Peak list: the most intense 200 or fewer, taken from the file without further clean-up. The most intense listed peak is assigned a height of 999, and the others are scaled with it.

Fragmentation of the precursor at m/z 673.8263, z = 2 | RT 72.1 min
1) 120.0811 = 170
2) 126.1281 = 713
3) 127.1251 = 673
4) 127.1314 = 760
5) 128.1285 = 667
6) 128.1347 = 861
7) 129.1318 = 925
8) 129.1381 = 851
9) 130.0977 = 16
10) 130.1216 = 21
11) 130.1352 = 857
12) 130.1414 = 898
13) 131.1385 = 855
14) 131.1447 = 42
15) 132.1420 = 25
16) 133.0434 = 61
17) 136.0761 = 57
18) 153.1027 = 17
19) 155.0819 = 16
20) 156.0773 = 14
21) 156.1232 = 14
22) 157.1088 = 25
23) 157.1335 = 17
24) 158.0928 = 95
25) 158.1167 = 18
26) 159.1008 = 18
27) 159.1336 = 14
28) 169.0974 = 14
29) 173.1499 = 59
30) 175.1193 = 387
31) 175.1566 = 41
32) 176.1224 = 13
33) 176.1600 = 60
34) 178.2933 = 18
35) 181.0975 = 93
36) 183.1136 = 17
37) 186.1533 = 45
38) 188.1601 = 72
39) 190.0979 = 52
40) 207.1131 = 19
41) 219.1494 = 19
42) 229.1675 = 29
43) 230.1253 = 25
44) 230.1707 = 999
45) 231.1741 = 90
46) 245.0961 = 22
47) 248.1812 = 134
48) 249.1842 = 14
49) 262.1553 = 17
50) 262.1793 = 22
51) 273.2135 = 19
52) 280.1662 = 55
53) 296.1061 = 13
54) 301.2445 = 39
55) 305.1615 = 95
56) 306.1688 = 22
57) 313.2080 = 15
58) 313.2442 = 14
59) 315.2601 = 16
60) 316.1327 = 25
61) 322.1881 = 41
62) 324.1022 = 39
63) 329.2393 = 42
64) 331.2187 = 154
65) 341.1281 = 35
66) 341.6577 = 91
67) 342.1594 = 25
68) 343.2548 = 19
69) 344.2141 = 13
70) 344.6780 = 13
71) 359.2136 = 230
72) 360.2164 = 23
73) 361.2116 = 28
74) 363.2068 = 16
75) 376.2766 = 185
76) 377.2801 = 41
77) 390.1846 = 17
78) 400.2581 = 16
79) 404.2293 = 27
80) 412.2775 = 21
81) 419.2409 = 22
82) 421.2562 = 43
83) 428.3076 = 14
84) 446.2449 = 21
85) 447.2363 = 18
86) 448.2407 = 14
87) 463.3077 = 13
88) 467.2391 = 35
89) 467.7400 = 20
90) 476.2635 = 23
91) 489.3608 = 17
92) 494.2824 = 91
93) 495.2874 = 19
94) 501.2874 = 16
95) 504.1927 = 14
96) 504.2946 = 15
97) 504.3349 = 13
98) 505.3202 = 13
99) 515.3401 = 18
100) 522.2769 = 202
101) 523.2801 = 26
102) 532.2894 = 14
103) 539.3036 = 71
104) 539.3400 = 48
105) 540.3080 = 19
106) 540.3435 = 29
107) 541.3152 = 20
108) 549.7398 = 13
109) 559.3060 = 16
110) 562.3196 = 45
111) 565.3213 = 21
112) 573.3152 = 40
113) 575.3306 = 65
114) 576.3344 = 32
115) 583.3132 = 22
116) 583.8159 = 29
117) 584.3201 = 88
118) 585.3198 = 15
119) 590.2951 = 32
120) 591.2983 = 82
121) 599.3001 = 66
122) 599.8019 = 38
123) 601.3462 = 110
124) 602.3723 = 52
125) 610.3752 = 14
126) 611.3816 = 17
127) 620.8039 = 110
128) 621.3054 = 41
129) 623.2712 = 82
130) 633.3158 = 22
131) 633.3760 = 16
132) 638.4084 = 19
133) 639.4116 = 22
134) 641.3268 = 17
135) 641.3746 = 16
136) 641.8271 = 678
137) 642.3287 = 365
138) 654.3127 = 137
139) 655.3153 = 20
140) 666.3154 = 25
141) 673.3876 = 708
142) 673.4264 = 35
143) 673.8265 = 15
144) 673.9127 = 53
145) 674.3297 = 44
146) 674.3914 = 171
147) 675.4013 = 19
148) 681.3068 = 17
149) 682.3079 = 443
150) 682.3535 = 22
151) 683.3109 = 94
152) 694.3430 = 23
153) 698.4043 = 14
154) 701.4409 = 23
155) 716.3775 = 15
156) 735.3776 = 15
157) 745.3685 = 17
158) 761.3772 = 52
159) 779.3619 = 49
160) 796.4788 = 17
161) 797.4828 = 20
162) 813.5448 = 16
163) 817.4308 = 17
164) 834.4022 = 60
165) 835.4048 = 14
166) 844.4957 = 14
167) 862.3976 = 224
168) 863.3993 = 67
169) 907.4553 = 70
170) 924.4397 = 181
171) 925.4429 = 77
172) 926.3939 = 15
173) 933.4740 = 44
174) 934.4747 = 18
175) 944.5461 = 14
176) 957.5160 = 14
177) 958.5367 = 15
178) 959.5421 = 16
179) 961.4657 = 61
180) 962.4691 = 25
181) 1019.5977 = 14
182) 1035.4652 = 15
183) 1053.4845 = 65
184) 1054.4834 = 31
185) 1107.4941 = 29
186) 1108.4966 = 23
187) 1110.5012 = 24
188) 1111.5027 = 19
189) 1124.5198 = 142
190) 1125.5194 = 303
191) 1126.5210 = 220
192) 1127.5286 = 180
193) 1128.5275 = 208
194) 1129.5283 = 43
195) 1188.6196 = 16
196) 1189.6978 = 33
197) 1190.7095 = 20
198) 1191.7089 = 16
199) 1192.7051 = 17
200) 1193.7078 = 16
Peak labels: y1 +R = 175.1193 | y2 +F = 322.1881 | y3 +V = 421.2562 | b1 +[+229.1629]-E = 359.2136 | b2 +Y = 522.2769 | b3 +C[+57.0215] = 682.3079 | b4 +P = 779.3619 | b5 +M[+15.9949] = 926.3939 | y1-H2O = 157.1088 | y1-NH3 = 158.0928 | y2-NH3 = 305.1615 | y3-NH3 = 404.2293 | y4-CH4SO = 504.2946 | y5-CH4SO = 601.3462 | y6-CH4SO = 761.3772 | y7-CH4SO = 924.4397 | b5-CH4SO = 862.3976 | b6-CH4SO = 961.4657 | a1 = 331.2187 | a2 = 494.2824 | a3 = 654.3127 | prec-CH4SO++ = 641.8271 | prec++ = 673.8265 | internal C[+57.0215]PM[+15.9949]V = 504.1927 | Imm-F = 120.0811 | Imm-C(cam) = 133.0434 | Imm-Y = 136.0761 | cleaved tag = 230.1707 | tag reporter = 126.1281 | tag reporter = 127.1251 | tag reporter = 127.1314 | tag reporter = 128.1285 | tag reporter = 128.1347 | tag reporter = 129.1318 | tag reporter = 129.1381 | tag reporter = 130.1352 | tag reporter = 130.1414 | tag reporter = 131.1385 | tag reporter = 131.1447 | tag reporter 13C = 132.1420 | y1 13C = 176.1224 | cleaved tag 13C = 231.1741 | b1 13C = 360.2164 | a2 13C = 495.2874 | b2 13C = 523.2801 | prec-CH4SO++ 13C = 642.3287 | a3 13C = 655.3153 | b3 13C = 683.3109 | b5-CH4SO 13C = 863.3993 | y7-CH4SO 13C = 925.4429 | b6-CH4SO 13C = 962.4691
Ranked matches:
1) [+229.1629]-EYC[+57.0215]PM[+15.9949]VFR	99%
Chemical formula: C57[13C]4H92N13[15N]O16S2 | Precursor error: +1.4 ppm

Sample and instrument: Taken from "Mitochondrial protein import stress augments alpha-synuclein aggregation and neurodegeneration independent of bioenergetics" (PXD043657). The sample was obtained from Mus musculus. Recorded for this sample: material: spinal cord, Triton X-100 insoluble fraction; extract: 0.5% Triton X-100 insoluble fraction. Proteins were digested with trypsin. Instrument of acquisition: Orbitrap Fusion Lumos.